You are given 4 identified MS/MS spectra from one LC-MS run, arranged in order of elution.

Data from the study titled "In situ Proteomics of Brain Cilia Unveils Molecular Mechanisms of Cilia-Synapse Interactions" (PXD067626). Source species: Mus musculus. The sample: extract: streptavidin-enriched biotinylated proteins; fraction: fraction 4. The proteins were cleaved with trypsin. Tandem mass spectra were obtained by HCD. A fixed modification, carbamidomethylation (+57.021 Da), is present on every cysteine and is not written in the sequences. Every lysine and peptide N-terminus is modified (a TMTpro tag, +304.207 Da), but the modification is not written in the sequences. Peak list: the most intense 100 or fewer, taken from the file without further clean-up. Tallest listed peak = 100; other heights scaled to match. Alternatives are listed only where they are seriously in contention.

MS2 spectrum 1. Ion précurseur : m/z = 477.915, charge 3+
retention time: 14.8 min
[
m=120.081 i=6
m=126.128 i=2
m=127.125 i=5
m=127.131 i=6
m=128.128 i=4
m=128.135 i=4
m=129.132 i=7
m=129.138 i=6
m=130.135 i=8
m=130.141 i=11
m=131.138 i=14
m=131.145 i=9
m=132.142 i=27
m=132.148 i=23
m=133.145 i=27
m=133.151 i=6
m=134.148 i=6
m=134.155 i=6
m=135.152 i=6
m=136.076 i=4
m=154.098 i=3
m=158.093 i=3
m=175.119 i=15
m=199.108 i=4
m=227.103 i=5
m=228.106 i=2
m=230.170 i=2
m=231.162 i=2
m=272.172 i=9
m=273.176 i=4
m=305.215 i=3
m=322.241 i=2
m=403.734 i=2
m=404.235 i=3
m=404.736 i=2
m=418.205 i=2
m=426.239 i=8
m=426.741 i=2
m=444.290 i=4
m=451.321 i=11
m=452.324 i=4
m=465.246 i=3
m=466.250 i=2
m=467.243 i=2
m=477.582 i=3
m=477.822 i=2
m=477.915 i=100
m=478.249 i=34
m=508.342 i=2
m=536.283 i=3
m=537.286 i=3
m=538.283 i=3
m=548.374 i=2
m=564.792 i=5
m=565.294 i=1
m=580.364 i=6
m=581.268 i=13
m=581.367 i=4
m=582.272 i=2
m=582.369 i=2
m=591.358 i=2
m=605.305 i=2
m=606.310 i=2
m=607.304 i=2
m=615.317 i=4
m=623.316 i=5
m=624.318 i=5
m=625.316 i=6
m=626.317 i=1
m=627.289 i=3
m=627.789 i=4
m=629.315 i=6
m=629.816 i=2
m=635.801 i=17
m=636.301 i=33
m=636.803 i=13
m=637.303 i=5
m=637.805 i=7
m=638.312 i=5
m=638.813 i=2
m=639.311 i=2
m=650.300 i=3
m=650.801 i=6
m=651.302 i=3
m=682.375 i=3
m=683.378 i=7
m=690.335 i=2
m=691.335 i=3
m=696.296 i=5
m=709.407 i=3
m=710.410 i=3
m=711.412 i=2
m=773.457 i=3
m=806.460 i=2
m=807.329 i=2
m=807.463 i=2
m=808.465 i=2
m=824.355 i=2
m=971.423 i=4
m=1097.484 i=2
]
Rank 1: RFQDYNER - 99%
Ions assigned: 120.081 imm(F) | 126.128 reporter | 127.125 reporter | 127.131 reporter | 128.128 reporter | 128.135 reporter | 129.132 reporter | 129.138 reporter | 130.135 reporter | 130.141 reporter | 131.138 reporter | 131.145 reporter | 132.142 reporter | 132.148 reporter | 133.145 reporter | 133.151 reporter | 134.148 reporter | 134.155 reporter | 135.152 reporter | 136.076 imm(Y) | 158.093 y1-NH3 | 175.119 y1 | 231.162 b1++ | 305.215 cleaved tag | 418.205 y3 | 426.239 b4++ | 426.741 b4++ isotope | 477.915 prec+++ | 478.249 prec+++ isotope | 564.792 b6++ | 565.294 b6++ isotope | 581.268 y4 | 582.272 y4 isotope | 591.358 b2-NH3 | 629.315 b7++ | 629.816 b7++ isotope | 696.296 y5 | 807.329 y6-NH3 | 824.355 y6 | 971.423 y7

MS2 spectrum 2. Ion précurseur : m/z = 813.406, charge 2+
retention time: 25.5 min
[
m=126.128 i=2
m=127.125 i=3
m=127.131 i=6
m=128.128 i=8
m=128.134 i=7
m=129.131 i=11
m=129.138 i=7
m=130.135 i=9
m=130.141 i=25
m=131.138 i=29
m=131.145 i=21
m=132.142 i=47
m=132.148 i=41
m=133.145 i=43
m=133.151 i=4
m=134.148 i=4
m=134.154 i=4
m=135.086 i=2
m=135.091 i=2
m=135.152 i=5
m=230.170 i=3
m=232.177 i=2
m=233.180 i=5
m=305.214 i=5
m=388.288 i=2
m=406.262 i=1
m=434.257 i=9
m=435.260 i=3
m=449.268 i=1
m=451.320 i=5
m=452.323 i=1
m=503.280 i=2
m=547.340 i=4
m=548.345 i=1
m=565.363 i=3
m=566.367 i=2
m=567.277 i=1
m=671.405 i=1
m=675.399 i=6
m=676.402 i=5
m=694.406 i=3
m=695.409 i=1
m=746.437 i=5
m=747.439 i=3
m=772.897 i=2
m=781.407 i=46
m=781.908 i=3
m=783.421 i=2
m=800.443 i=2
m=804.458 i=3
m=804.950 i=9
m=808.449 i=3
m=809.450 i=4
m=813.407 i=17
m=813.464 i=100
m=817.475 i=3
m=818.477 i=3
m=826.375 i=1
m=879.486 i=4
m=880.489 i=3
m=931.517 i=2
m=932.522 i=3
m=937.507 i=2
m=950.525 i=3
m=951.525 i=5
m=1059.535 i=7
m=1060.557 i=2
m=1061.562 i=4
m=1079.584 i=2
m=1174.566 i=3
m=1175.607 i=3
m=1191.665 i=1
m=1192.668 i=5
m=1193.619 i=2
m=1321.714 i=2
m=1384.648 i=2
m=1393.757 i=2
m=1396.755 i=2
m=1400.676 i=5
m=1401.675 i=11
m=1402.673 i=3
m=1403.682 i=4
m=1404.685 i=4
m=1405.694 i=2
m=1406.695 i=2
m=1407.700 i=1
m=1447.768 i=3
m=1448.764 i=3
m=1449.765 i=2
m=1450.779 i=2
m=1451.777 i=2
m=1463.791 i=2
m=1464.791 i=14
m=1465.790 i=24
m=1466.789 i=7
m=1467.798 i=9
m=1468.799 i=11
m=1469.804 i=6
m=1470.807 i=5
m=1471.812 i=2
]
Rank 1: M(ox)DAGMIGNQVNR - 90%
Ions assigned: 126.128 reporter | 127.125 reporter | 127.131 reporter | 128.128 reporter | 128.134 reporter | 129.131 reporter | 129.138 reporter | 130.135 reporter | 130.141 reporter | 131.138 reporter | 131.145 reporter | 132.142 reporter | 132.148 reporter | 133.145 reporter | 133.151 reporter | 134.148 reporter | 134.154 reporter | 135.152 reporter | 305.214 cleaved tag | 503.280 b2-CH4SO | 567.277 b2 | 781.407 prec-CH4SO++ | 781.908 prec-CH4SO++ isotope | 800.443 y7 | 813.407 prec++ | 826.375 b5 | 1059.535 y10 | 1174.566 y11
Probable second peptide in the scan: ELQAANENK (2+), giving 451.320 y1 | 547.340 b2 | 565.363 y2 | 675.399 b3 | 694.406 y3 | 746.437 b4 | 808.449 y4 | 817.475 b5 | 879.486 y5 | 931.517 b6 | 950.525 y6 | 1060.557 b7 | 1191.665 y8

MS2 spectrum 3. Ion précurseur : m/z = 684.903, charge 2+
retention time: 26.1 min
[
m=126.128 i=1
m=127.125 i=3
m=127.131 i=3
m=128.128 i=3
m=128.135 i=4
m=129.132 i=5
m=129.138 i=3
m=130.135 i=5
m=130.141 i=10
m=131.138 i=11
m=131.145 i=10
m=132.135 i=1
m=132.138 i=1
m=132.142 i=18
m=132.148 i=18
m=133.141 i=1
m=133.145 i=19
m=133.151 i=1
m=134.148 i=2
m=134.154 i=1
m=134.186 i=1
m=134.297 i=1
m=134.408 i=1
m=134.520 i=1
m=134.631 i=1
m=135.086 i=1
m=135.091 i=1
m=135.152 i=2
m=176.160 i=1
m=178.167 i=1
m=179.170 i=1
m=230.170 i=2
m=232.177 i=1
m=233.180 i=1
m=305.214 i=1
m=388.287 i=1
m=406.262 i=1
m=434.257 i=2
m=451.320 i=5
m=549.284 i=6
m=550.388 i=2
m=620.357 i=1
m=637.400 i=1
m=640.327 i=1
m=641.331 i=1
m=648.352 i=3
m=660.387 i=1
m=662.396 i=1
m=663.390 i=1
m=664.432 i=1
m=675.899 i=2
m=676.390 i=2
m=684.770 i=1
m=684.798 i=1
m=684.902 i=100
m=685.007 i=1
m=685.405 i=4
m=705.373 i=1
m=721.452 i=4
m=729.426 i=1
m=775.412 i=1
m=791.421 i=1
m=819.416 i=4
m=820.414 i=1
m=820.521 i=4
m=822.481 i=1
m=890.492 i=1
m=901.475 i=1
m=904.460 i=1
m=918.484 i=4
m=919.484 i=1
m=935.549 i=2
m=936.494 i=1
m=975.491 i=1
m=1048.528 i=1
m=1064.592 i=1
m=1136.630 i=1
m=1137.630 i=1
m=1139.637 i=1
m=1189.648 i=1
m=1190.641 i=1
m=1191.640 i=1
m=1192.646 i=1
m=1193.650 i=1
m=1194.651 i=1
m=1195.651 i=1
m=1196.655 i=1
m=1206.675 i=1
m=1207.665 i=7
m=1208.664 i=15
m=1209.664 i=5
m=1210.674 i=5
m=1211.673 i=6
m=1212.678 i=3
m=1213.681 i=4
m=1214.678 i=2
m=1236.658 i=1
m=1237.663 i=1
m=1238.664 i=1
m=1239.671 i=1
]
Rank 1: EDVGNVK - 99%
Ions assigned: 126.128 reporter | 127.125 reporter | 127.131 reporter | 128.128 reporter | 128.135 reporter | 129.132 reporter | 129.138 reporter | 130.135 reporter | 130.141 reporter | 131.138 reporter | 131.145 reporter | 132.135 reporter | 132.138 reporter | 132.142 reporter | 132.148 reporter | 133.141 reporter | 133.145 reporter | 133.151 reporter | 134.148 reporter | 134.154 reporter | 135.152 reporter | 305.214 cleaved tag | 406.262 a1 | 434.257 b1 | 451.320 y1 | 549.284 b2 | 550.388 y2 | 620.357 a3 | 648.352 b3 | 664.432 y3 | 675.899 prec-H2O++ | 676.390 prec-NH3++ | 684.902 prec++ | 685.405 prec++ isotope | 705.373 b4 | 721.452 y4 | 791.421 a5 | 819.416 b5 | 820.414 b5 isotope | 820.521 y5 | 890.492 a6 | 918.484 b6 | 919.484 b6 isotope | 935.549 y6

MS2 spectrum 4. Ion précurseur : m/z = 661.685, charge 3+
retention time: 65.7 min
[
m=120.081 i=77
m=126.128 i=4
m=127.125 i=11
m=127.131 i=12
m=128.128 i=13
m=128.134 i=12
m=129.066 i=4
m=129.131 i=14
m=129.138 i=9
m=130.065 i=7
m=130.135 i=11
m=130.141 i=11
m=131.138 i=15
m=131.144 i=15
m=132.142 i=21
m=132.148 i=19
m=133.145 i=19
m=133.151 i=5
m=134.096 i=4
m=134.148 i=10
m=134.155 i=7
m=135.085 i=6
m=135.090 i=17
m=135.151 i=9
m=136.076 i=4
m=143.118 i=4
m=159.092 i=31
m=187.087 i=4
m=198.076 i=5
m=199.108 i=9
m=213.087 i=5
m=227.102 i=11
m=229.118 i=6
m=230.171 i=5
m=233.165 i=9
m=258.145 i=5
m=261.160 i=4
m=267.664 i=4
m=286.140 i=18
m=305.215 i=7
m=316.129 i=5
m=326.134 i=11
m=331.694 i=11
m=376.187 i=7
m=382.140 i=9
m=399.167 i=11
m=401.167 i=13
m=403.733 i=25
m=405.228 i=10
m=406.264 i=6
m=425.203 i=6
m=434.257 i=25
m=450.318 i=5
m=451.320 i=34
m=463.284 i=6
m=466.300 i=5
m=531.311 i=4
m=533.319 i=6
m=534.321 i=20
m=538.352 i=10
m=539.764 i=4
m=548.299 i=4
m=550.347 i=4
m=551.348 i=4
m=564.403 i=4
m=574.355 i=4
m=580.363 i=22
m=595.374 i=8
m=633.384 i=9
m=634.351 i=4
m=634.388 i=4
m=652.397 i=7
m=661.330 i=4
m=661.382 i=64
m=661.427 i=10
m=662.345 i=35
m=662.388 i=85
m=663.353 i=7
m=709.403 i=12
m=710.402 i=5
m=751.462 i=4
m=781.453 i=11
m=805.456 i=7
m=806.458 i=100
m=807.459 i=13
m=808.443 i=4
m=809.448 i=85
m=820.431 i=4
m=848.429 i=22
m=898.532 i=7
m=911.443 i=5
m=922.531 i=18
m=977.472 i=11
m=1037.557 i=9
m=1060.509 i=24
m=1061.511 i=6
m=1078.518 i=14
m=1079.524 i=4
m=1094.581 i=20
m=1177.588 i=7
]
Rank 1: EPMWETVPEEK - 99%
Ions assigned: 126.128 reporter | 127.125 reporter | 127.131 reporter | 128.128 reporter | 128.134 reporter | 129.131 reporter | 129.138 reporter | 130.135 reporter | 130.141 reporter | 131.138 reporter | 131.144 reporter | 132.142 reporter | 132.148 reporter | 133.145 reporter | 133.151 reporter | 134.148 reporter | 134.155 reporter | 135.151 reporter | 159.092 imm(W) | 305.215 cleaved tag | 403.733 y4++ | 406.264 a1 | 434.257 b1 | 451.320 y1 | 531.311 b2 | 580.363 y2 | 634.351 a3 | 709.403 y3 | 710.402 y3 isotope | 806.458 y4 | 807.459 y4 isotope | 820.431 a4 | 848.429 b4 | 977.472 b5 | 1060.509 b6-H2O | 1061.511 b6-H2O isotope | 1078.518 b6 | 1079.524 b6 isotope | 1177.588 b7